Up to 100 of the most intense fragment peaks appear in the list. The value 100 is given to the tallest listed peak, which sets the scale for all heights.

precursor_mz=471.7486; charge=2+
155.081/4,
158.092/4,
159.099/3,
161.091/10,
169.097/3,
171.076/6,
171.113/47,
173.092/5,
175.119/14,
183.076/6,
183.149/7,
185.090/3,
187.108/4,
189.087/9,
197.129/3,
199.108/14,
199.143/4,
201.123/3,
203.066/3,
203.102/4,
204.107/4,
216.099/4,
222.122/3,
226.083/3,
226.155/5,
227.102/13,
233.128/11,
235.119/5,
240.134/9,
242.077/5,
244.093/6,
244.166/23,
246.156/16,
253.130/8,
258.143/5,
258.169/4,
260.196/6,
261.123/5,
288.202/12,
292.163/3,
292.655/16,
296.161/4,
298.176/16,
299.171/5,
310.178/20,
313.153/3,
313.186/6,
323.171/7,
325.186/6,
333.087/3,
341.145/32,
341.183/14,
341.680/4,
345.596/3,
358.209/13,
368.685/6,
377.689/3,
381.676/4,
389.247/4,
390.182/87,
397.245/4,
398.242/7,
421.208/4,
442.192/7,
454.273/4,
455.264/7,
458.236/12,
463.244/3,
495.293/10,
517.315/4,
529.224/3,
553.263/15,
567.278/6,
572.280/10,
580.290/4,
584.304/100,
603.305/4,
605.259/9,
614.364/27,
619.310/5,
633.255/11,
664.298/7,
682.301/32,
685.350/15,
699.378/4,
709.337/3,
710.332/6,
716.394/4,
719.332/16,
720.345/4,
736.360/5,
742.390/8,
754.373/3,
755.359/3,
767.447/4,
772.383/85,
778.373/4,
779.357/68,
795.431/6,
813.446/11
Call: GISTPENPK - high, 99%
Molecular formula: C40H67N11O15; Matched intensity: 50%; Bonds covered: 5 of 8; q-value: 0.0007; Source protein: UDP-3-O-acylglucosamine N-acyltransferase (lpxD, O66817); Location: 26-34; Organism: Aquifex aeolicus; Measured neutral mass: 941.483 Da; Order not shown by the fragments: G1-I2, P5-E6, P8-K9
Marked peaks:
161.091: ST-CO internal
171.076: ST-H2O internal
171.113: b2+
189.087: ST internal
199.108: TP internal
201.123: IS internal
216.099: EN-CO internal
226.083: EN-H2O internal
226.155: y2-H2O+
227.102: PE internal
240.134: b3-H2O+
244.093: EN internal
244.166: y2+
258.143: b3+
292.655: y5++
341.145: PEN internal
341.183: b4-H2O+
358.209: y3+
377.689: y7-H2O++
442.192: TPEN internal
567.278: b6-H2O+
584.304: y5+
682.301: b7-NH3+
685.350: y6+
754.373: y7-H2O+
755.359: y7-NH3+
772.383: y7+
778.373: b8-H2O+
779.357: b8-NH3+

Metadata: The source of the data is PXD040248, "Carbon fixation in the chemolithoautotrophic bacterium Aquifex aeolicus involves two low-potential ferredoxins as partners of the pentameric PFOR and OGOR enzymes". The sample was obtained from Aquifex aeolicus. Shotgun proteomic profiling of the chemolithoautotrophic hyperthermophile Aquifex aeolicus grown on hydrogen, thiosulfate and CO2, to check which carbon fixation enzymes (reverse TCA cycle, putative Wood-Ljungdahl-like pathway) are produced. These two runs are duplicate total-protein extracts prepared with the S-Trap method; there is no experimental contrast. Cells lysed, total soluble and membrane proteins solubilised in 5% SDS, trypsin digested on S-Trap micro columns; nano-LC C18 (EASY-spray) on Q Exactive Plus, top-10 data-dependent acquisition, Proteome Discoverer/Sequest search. Sample conditions: strain: VF5; material: cells; medium: SME mineral medium with thiosulfate under H2/CO2; time: late exponential phase; extract: total protein extract (5% SDS), S-Trap digestion. Proteins were subjected to digestion with trypsin. The data were collected using HCD fragmentation.